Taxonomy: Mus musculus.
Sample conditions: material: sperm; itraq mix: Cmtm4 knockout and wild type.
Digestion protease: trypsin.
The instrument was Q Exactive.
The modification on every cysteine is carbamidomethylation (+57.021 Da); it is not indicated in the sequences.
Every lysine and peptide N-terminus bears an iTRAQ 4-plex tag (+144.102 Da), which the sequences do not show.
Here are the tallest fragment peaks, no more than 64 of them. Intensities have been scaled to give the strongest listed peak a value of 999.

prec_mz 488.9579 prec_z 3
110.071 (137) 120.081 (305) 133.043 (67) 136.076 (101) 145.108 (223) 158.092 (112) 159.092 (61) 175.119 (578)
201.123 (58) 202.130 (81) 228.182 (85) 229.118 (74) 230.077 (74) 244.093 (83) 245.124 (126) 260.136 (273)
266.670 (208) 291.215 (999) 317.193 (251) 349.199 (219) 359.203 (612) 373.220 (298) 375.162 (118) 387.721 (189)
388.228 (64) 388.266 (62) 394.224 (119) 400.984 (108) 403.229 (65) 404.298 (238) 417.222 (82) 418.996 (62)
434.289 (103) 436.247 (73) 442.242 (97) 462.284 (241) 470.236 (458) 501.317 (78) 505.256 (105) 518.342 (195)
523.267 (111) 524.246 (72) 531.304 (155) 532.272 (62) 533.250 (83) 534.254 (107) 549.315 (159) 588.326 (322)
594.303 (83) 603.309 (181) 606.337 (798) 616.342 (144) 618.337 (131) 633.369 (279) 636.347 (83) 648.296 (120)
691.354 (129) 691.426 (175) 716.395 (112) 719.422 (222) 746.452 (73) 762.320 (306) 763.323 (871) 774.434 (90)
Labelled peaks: 120.081 imm(F) | 145.108 intact tag | 202.130 b1 | 291.215 y1 | 349.199 b2 | 404.298 y2 | 434.289 a3 | 462.284 b3 | 501.317 y3-NH3 | 518.342 y3 | 531.304 b4-H2O | 549.315 b4 | 588.326 b5-H2O | 606.337 b5 | 616.342 y4-NH3 | 633.369 y4 | 691.426 a6 | 719.422 b6 | 746.452 y5
ID: GFLSGLLDNIK
Certainty: very high, 99%
Molecular formula: C62[13C]6H113N15[15N]2O18
Calculated mass: 1463.8591 Da
Mass error: -5.0 ppm
Protein match: Mitochondrial import inner membrane translocase subunit TIM44 (Timm44, O35857)
Position in protein: 58-68
Protein's organism: Mus musculus
Order not fixed by the main ion series: none